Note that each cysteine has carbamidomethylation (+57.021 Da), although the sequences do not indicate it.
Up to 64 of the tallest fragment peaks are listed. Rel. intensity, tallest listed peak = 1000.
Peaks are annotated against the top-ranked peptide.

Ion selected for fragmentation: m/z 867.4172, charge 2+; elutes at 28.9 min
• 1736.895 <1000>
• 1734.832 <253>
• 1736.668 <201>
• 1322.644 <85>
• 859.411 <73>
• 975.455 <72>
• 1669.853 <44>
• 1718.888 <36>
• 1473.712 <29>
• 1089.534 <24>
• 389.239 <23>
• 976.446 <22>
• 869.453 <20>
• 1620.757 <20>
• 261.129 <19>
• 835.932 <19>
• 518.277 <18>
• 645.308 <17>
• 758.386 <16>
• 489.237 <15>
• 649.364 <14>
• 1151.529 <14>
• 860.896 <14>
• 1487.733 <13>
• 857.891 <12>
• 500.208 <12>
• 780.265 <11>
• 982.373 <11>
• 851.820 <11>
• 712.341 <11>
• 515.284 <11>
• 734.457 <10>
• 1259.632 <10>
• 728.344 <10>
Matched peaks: 389.24 [y3] | 518.28 [y4] | 976.45 [y8] | 1089.53 [y9] | 1473.71 [y12] | 1620.76 [y13] | 261.13 [b2] | 645.31 [b5] | 758.39 [b6] | 728.34 [y12-18^2+] | 500.21 [b4-17]
Proposed peptide: LM[Oxidation]QQQLDDEVEIEK 0.90
Modified residues: oxidation on M2 | Intensity explained: 10% | Bonds covered: 6 of 13 | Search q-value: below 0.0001 | Stretches of unproven order: D7-V10, I12-K14

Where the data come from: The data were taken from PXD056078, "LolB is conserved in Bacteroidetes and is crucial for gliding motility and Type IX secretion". Source organism: Flavobacterium johnsoniae. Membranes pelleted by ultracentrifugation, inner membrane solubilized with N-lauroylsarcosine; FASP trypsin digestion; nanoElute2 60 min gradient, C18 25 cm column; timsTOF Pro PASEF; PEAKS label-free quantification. Proteins were cut into peptides with trypsin. Instrument = timsTOF Pro.